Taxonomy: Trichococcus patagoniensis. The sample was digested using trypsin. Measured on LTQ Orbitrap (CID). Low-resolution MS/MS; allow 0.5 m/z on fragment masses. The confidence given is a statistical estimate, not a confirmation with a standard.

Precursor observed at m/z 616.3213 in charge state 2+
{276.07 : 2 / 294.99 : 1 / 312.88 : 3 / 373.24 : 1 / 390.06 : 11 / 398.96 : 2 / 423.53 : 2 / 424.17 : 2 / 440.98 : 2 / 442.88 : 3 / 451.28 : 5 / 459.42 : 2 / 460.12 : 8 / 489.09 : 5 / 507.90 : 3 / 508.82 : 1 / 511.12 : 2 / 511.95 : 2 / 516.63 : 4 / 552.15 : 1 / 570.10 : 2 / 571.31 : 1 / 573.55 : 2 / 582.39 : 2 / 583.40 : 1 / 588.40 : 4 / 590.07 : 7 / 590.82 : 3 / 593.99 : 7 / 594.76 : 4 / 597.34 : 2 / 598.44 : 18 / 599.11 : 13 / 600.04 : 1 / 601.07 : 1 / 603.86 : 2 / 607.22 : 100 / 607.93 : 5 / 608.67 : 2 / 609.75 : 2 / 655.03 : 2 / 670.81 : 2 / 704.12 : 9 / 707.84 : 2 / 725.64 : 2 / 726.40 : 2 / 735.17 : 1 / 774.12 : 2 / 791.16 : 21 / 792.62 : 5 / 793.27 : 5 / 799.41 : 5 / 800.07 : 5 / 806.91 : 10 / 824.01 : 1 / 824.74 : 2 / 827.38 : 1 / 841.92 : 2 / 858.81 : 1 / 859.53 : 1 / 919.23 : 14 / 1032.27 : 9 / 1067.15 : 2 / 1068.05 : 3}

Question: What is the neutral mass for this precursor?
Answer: 1230.628 Da [(m/z − 1.00728) × 2].

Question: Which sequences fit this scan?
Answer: QAIQSNTVNEK, probability 99%

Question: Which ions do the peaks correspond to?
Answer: b3 at 312.88; y3 at 390.06; y8++ at 460.12; y4 at 489.09; b5-NH3 at 511.12; y9++ at 516.63; y5 at 590.07; parent-H2O++ at 607.22; y6 at 704.12; y7-NH3 at 774.12; y7 at 791.16; y8 at 919.23; y9 at 1032.27

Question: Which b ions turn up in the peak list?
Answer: b3.